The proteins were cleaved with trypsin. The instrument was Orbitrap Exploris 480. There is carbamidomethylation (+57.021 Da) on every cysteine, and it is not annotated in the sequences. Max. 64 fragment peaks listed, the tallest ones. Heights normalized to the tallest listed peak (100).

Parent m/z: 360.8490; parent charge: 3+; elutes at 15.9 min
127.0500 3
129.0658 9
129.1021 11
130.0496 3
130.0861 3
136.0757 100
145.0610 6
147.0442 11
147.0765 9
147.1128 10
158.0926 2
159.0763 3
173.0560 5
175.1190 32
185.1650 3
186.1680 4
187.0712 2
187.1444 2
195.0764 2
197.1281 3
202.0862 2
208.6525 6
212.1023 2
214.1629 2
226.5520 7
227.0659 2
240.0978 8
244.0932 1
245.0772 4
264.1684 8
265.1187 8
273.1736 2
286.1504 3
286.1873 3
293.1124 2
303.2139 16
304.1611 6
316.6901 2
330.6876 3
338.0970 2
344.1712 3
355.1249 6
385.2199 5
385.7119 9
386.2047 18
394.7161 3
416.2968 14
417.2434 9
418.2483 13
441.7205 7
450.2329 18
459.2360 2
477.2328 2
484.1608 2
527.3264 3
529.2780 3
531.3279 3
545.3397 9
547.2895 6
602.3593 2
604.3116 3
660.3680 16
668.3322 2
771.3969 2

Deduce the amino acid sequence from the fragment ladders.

Charge 3+ and m/z 360.8490 put the neutral mass of the precursor at 1079.525 Da.

With water plus a proton (19.018) as the starting point, the y ladder from the C-terminus reads:
y1 175.1190: +156.1012 = R
y2 303.2139: +128.0949 = K
y3 416.2968: +113.0829 = L/I
y4 545.3397: +129.0429 = E
y5 660.3680: +115.0283 = D
Spacing between the final y ion and MH+: 420.16 = a stretch of undetermined residues

That gives [420.16]DELKR; these steps do not settle the rest. L is written for L/I.

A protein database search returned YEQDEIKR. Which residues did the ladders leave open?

420.16: YEQ, 420.164 by calculation
Whole peptide: calculated 1079.525 Da, measured 1079.525.

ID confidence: 99%
Fragment assignments:
175.12	y1
303.21	y2
416.30	y3
208.65	y3++
545.34	y4
273.17	y4++
660.37	y5
330.69	y5++
394.72	y6++
459.24	y7++
293.11	b2
158.09	y1-NH3
286.19	y2-NH3
527.33	y4-H2O
264.17	y4-H2O++
771.40	y6-NH3
385.71	y6-H2O++
386.20	y6-NH3++
450.23	y7-H2O++
265.12	a2
227.07	int(DE-H2O)
244.09	int(QD)
245.08	int(DE)
136.08	Y immonium